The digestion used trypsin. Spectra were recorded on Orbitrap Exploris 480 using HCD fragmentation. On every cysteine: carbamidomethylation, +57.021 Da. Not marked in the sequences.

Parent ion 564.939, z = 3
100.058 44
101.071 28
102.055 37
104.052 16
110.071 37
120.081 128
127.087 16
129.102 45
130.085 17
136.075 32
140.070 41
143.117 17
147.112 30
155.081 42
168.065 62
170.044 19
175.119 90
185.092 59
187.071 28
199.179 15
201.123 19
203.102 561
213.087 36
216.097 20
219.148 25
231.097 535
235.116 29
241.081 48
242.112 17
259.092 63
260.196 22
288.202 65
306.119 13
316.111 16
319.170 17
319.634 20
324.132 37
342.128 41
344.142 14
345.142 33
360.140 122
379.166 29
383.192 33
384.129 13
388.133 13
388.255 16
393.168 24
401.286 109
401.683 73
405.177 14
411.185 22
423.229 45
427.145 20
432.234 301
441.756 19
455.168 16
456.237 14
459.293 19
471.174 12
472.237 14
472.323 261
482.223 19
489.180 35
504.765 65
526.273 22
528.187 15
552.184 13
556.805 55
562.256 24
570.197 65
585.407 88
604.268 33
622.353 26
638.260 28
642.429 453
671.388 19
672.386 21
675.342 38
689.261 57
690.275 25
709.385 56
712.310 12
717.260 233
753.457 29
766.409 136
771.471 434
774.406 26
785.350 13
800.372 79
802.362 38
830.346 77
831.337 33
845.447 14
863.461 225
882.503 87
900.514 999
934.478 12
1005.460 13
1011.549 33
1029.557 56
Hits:
  GEHMDFIPGSYAQIK: 0.99
Elemental formula: C76H113N19O23S | Matched intensity: 24% | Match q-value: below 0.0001 | Observed mass: 1691.795 Da | Order not shown by the fragments: G1-E2
Matched peaks:
m/z 432.234: y8++
m/z 717.260: b6
m/z 863.461: y8
m/z 766.409: y7
m/z 120.081: Imm-F
m/z 830.346: b7
m/z 570.197: b5
m/z 709.385: y6
m/z 129.102: y1-H2O
m/z 423.229: y8-H2O++
m/z 110.071: Imm-H
m/z 102.055: Imm-E
m/z 324.132: b3
m/z 604.268: int. PGSYAQ
m/z 136.075: Imm-Y
m/z 147.112: y1
m/z 187.071: b2
m/z 101.071: Imm-Q
m/z 622.353: y5
m/z 260.196: y2
m/z 459.293: y4
m/z 130.085: y1-NH3
m/z 242.112: int. PGS
m/z 388.255: y3
m/z 104.052: Imm-M
m/z 455.168: b4
m/z 845.447: y8-H2O
m/z 405.177: int. PGSY
m/z 552.184: b5-H2O
m/z 306.119: b3-H2O
Another precursor seems to contribute: TEEEGLALIR, 2+, precursor 565.80. Ions: y1 175.119, b2 231.097, y2 288.202, b3 360.140, y3 401.286, y4 472.323, b4 489.180, y5 585.407, y6 642.429, y7 771.471, y8 900.514, y9 1029.557